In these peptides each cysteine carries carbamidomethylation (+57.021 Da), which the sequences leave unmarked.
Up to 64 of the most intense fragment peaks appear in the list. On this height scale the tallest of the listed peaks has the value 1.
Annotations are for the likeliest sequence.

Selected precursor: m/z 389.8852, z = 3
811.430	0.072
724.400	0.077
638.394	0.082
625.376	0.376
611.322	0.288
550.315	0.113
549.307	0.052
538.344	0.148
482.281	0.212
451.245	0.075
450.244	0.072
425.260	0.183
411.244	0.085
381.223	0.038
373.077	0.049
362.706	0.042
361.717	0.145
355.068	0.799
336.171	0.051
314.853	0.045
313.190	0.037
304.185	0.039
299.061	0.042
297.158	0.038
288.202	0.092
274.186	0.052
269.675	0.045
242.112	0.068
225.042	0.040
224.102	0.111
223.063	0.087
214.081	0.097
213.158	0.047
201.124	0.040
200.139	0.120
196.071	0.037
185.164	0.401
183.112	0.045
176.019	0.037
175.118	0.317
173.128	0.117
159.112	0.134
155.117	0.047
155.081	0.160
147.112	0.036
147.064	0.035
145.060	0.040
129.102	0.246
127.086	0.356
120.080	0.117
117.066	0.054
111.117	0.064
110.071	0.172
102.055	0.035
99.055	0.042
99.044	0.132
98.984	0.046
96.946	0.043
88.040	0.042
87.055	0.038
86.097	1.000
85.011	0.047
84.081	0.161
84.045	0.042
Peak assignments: 84.045 [immonium E-H2O], 86.097 [immonium L/I], 102.055 [immonium E], 110.071 [immonium H], 175.118 [y1], 185.164 [a2], 213.158 [b2], 274.186 [y2], 297.158 [y5-H2O^2], 362.706 [y6^2], 411.244 [y3], 482.281 [y4], 611.322 [y5], 724.400 [y6], 811.430 [y7]
Peptide: VIGSSLEAHVR
Confidence in the match: 99%
Not ruled out: none close
Calculated monoisotopic mass: 1166.6408 Da | Mass error: -6.0 ppm | Bonds covered: 8 of 10 | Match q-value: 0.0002 | Protein: Isoleucine--tRNA ligase (ileS, A0A0K2G8W7) | Protein positions: 848-858 | Taxon: Nitrospira moscoviensis | Observed mass: 1166.634 Da

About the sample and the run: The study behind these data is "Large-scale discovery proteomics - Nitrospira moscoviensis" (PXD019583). The material is from Nitrospira moscoviensis. Experimental condition: run type: fraction series; strain: M-1; genome: NZ_CP011801.1; material: cells; medium: NOB mineral salts medium with nitrite; setting: membrane bioreactor, steady state; extract: soluble protein fraction, high pH reversed-phase fractionated; fraction: high pH fraction 5. The digesting enzyme was trypsin. Acquisition instrument: Q Exactive.